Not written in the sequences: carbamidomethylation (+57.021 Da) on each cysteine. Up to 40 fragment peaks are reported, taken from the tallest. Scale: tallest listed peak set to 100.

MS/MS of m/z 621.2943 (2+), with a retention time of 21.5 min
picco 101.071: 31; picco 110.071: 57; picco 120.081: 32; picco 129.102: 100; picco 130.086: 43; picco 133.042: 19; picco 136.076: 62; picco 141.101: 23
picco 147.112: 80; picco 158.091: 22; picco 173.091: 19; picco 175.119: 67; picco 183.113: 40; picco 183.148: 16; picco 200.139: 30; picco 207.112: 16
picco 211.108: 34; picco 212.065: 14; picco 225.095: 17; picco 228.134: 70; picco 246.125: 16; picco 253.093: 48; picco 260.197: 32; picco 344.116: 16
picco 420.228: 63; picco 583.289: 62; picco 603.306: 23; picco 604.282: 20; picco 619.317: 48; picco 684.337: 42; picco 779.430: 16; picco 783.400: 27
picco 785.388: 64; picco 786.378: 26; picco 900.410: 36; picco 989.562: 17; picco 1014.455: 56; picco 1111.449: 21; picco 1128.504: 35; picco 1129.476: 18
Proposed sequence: INNDTTYCIK [99%]
Matched intensity: 56%
Bonds covered: 9 of 9
Protein: Endoribonuclease LACTB2 (LACTB2, Q53H82)
Location: 93-102
Order taken from the database: none
Annotation:
picco 101.071: 31 = ?; picco 110.071: 57 = ?; picco 120.081: 32 = ?; picco 129.102: 100 = y1-H2O; picco 130.086: 43 = y1-NH3; picco 133.042: 19 = immonium C(cam); picco 136.076: 62 = immonium Y; picco 141.101: 23 = ?
picco 147.112: 80 = y1; picco 158.091: 22 = ?; picco 173.091: 19 = ?; picco 175.119: 67 = ?; picco 183.113: 40 = ?; picco 183.148: 16 = ?; picco 200.139: 30 = a2; picco 207.112: 16 = ?
picco 211.108: 34 = b2-NH3; picco 212.065: 14 = ?; picco 225.095: 17 = ?; picco 228.134: 70 = b2; picco 246.125: 16 = ?; picco 253.093: 48 = ?; picco 260.197: 32 = y2; picco 344.116: 16 = ?
picco 420.228: 63 = y3; picco 583.289: 62 = y4; picco 603.306: 23 = ?; picco 604.282: 20 = ?; picco 619.317: 48 = ?; picco 684.337: 42 = y5; picco 779.430: 16 = ?; picco 783.400: 27 = ?
picco 785.388: 64 = y6; picco 786.378: 26 = ?; picco 900.410: 36 = y7; picco 989.562: 17 = ?; picco 1014.455: 56 = y8; picco 1111.449: 21 = ?; picco 1128.504: 35 = y9; picco 1129.476: 18 = ?

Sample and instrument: Sample source (organism): Homo sapiens. Peptides were fragmented with HCD.